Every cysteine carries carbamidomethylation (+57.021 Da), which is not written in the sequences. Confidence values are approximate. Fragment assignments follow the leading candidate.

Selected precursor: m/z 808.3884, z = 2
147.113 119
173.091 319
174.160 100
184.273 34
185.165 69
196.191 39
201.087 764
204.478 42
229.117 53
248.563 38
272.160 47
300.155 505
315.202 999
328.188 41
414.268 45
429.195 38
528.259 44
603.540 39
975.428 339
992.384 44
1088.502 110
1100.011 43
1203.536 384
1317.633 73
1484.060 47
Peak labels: y1 +K = 147.11; y3 +PA = 315.20; y4 +V = 414.27; y9 = 975.43; y10 +L = 1088.50; y11 +D = 1203.54; b2 +AE = 201.09; b3 +V = 300.16; a2 = 173.09; a3 = 272.16; internal-EV = 229.12; internal-VID = 328.19
Proposed peptides:
- AEVIDLSDDDEVPAK [99%]
Modifications: none | Chemical formula: C68H110N16O29 | Error: -0.1 ppm | Share of listed intensity explained: 85% | Bonds covered: 8 of 14 | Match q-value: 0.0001 | From protein: DNA topoisomerase 2 top-2 (top-2, Q23670) | Species: Caenorhabditis elegans | Observed mass: 1614.762 Da

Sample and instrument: The biological source of the sample is Caenorhabditis elegans. The sample: material: whole worm lysate, RNA bait pulldown; time: gravid adult; medium: NGM plates with E. coli HB101. The protease used was trypsin. Measurements were performed with Q Exactive as the instrument. Fragment peaks have been charge-reduced to 1+ wherever their charge could be determined.